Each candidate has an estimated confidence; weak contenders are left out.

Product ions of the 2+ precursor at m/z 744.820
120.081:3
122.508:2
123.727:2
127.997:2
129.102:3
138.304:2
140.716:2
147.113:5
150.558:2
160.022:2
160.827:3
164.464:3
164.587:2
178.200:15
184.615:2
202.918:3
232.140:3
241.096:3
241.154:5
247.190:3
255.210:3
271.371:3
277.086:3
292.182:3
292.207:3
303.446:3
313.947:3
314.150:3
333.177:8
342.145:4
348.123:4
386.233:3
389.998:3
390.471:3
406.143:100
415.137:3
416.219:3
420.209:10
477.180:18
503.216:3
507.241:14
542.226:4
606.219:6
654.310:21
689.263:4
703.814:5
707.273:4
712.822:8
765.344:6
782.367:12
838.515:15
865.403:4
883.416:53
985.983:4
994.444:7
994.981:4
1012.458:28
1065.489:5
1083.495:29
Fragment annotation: 147.11 (y1 +K), 333.18 (y3 +GE), 420.21 (y4 +S), 507.24 (y5 +S), 654.31 (y6 +F), 782.37 (y7 +Q), 883.42 (y8 +T), 1012.46 (y9 +E), 1083.50 (y10 +A), 406.14 (b3 +(pyro)-QFM(ox)), 477.18 (b4 +A), 606.22 (b5 +E), 707.27 (b6 +T), 129.10 (y1-18), 765.34 (y7-17), 865.40 (y8-18), 994.44 (y9-18), 1065.49 (y10-18), 241.10 (b2-18), 342.15 (b3-64), 542.23 (b5-64), 689.26 (b6-18), 712.82 (parent-64(2+)), 348.12 (internal-M(ox)AE), 120.08 (immonium F)
Putative IDs:
1. (pyro)-QFM(ox)AETQFSSGEK (prob. 99%)
Modifications: cyclisation to pyroglutamate on the N-terminus and oxidation on M3
Monoisotopic mass: 1487.6239 Da
Bond coverage: 9 of 12
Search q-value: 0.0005
Observed mass: 1487.625 Da
Residues the ladder does not order: Q1-M3, G11-E12

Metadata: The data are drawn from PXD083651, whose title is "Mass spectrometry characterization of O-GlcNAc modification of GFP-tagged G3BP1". Organisms in this study: Homo sapiens and Rattus norvegicus. Recorded for this sample: strain: H9c2; material: cardiomyoblast cells, GFP-Trap eluate gel band; genotype: overexpression of human EGFP-G3BP1 (adenovirus); dose: MOI 50; time: 24 h after transduction; medium: DMEM with 10% fetal bovine serum; extract: GFP-Trap pull-down, in-gel trypsin digest; fraction: gel bands a-b (~79 kDa doublet). Protease used: trypsin. The instrument was Orbitrap Fusion Lumos, and the fragmentation method was HCD.